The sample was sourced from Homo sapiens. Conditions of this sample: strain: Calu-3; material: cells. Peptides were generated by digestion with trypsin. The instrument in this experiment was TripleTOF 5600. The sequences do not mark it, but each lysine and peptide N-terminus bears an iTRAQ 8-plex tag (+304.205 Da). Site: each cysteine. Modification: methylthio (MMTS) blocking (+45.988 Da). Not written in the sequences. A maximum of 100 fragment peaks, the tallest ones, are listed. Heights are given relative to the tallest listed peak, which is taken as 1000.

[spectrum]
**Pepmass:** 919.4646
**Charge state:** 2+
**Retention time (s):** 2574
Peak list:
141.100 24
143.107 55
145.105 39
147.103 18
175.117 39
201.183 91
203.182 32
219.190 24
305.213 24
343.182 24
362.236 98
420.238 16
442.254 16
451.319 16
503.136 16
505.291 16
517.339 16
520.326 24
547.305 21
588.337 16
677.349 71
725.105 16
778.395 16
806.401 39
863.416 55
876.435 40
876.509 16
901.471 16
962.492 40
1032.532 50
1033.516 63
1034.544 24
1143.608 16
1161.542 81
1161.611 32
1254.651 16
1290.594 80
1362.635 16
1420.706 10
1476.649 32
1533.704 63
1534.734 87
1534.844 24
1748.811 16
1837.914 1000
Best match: GWEEGVAQMSVGQR, 99%
PTMs: only the fixed ones
Formula: C71[13C]7H124N23[15N]O25S
Theoretical neutral mass: 1836.9095 Da
Precursor error: +2.8 ppm
Explained intensity: 65%
Neutral mass: 1836.915 Da
Stretches of unproven order: Q8-Q13
Fragment ions:
prec+: 1837.914
b1+: 362.236
y12+: 1290.594
b3+: 677.349
b7+: 1033.516
b5+: 863.416
y10+: 1032.532
y8+: 876.435
b6+: 962.492
y1+: 175.117
b4+: 806.401
tag ion: 305.213
a2+: 520.326
b10-NH3+: 1362.635